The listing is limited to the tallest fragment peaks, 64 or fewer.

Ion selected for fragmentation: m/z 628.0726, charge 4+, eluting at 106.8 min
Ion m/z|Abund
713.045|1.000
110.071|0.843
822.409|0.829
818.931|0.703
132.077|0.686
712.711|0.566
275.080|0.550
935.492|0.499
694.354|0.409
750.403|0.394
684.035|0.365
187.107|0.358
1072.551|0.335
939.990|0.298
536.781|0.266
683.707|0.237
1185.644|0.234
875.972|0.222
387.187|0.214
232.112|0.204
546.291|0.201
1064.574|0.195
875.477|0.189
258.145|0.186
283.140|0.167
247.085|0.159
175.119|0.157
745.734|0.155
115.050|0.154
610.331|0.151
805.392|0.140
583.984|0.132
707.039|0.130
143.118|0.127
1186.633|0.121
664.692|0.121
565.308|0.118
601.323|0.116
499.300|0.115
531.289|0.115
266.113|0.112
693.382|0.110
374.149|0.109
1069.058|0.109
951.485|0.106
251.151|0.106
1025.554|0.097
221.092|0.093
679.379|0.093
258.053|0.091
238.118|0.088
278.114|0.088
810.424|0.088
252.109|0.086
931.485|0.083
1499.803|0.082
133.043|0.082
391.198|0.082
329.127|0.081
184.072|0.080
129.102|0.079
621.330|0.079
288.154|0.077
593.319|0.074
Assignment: NC[Carbamidomethyl]VSGIEIHNTVLHIQYENIR, 99%
Modifications: carbamidomethylation on C2
Matched intensity: 73%
Bonds covered: 16 of 20
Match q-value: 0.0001
Fragment ions:
110.071 → immonium H
133.043 → immonium C(cam)
175.119 → y_1
187.107 → int. VS
247.085 → a_2
251.151 → int. IH
252.109 → int. HN
258.053 → b_2-NH3
258.145 → int. SGI
275.080 → b_2
374.149 → b_3
387.187 → int. SGIE
531.289 → y_4
536.781 → y_8 2+
546.291 → y_13 3+
583.984 → y_14 3+
593.319 → y_9 2+
664.692 → y_16 3+
683.707 → y_17 3+
693.382 → y_11 2+
694.354 → y_5
712.711 → y_18 3+
713.045 → y_18 3+ isotope
745.734 → y_19 3+
750.403 → y_12 2+
805.392 → y_6-NH3
810.424 → y_13-NH3 2+
818.931 → y_13 2+
822.409 → y_6
875.477 → y_14 2+
875.972 → y_14 2+ isotope
931.485 → y_15-NH3 2+
935.492 → y_7
939.990 → y_15 2+
1072.551 → y_8
1185.644 → y_9
1499.803 → y_12

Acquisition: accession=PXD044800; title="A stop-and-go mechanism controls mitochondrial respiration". Sampled organism(s): Saccharomyces cerevisiae. Recorded for this sample: material: mitochondria. Proteins were subjected to digestion with trypsin. Note that the instrument was Orbitrap Exploris 480.